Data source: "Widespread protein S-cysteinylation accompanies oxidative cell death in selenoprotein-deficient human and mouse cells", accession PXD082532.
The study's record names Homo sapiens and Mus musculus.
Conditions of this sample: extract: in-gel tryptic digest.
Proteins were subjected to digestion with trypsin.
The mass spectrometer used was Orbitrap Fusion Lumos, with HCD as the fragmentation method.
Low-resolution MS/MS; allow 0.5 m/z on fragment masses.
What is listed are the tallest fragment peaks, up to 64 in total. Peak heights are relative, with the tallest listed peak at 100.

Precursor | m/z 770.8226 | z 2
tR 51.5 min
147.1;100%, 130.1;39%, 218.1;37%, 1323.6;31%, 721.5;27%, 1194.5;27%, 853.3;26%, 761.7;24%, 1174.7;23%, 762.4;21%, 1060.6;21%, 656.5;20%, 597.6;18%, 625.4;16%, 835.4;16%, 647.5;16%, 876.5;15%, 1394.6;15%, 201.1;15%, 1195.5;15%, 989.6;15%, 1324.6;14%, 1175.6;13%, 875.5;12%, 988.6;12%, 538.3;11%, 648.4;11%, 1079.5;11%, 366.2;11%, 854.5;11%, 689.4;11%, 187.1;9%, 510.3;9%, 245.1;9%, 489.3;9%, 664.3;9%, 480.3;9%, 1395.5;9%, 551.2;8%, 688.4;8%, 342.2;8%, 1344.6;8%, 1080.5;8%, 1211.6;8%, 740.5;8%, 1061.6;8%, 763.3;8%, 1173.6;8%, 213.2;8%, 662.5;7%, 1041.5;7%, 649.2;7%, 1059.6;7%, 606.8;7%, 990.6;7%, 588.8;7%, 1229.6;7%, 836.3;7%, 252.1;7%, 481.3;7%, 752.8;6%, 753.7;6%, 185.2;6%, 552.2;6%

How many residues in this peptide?
Its length is 12 residues.

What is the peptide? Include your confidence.
LTWHSC[+125.0477]PEDEAQ (secure)

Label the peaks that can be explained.
m/z 147.1: y1+
m/z 218.1: y2+
m/z 538.3: b4+
m/z 625.4: b5+
m/z 853.3: b6+
m/z 1079.5: b8+
m/z 1194.5: b9+
m/z 1323.6: b10+
m/z 662.5: b10++
m/z 1394.6: b11+
m/z 130.1: y1-NH3+
m/z 201.1: y2-NH3+
m/z 835.4: b6-H2O+
m/z 588.8: b9-H2O++
m/z 187.1: a2+
m/z 510.3: a4+
m/z 761.7: p-H2O++
m/z 836.3: b6-H2O+ isotope
m/z 854.5: b6+ isotope
m/z 1080.5: b8+ isotope
m/z 1195.5: b9+ isotope
m/z 1324.6: b10+ isotope
m/z 1395.5: b11+ isotope

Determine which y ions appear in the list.
y1 and y2.

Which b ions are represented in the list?
b4, b5, b6, b8, b9, b10 and b11.

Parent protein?
Chromobox protein homolog 3 (CBX3, Q13185, Homo sapiens), residues 172 to 183 (shared; other genes: 1).

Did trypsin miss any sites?
No site was missed.